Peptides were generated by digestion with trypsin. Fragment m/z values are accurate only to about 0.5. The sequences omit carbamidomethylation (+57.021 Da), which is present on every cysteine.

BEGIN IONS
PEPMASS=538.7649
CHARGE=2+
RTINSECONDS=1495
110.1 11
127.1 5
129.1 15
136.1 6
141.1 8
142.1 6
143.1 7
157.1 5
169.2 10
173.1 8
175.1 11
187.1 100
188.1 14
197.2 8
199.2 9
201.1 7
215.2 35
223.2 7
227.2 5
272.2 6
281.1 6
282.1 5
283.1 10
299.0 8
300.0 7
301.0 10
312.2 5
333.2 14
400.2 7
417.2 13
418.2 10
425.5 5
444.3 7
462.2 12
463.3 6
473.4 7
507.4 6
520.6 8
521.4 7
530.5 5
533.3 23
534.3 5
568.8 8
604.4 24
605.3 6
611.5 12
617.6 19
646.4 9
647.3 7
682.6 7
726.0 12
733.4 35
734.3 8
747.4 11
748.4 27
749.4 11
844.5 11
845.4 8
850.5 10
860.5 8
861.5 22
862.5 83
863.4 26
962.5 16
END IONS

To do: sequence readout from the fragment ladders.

Neutral precursor mass: 1075.515 Da, from m/z 538.7649 at charge 2+.

y series, read from the C-terminus, beginning at water plus a proton (19.018):
y1 175.1: +156.1 = R
y3 333.2: +158.1 = a gap consistent with A + S, or G + T
y4 462.2: +129.0 = E
y5 533.3: +71.1 = A
y6 604.4: +71.1 = A
y7 733.4: +129.0 = E
y8 862.5: +129.1 = E
From the last y ion up to MH+: 214.0 = a gap consistent with D + V, or L/I + T

Series: b; read from: N-terminus; start: a proton (1.007):
b2 215.2: +214.2 = a gap consistent with D + V, or L/I + T
b4 473.4: +258.2 = a mass that would fit E + E

From these steps alone: [214.2]EEAAE[158.1]R.

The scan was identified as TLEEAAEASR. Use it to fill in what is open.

214.2 Da is TL, whose residues add up to 214.132.
158.1 Da is AS, whose residues add up to 158.069.
Total: 1075.515 Da calculated, 1075.515 Da from the precursor.

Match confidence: very high
Matched peaks: 187.1 = a2+, 862.5 = y8+, 215.2 = b2+, 733.4 = y7+, 863.4 = y8+ iso1, 604.4 = y6+, 533.3 = y5+, 333.2 = y3+, 462.2 = y4+, 175.1 = y1+, 734.3 = y7+ iso1, 197.2 = b2-H2O+, 444.3 = y4-H2O+, 473.4 = b4+, 605.3 = y6+ iso1, 157.1 = y1-H2O+, 534.3 = y5+ iso1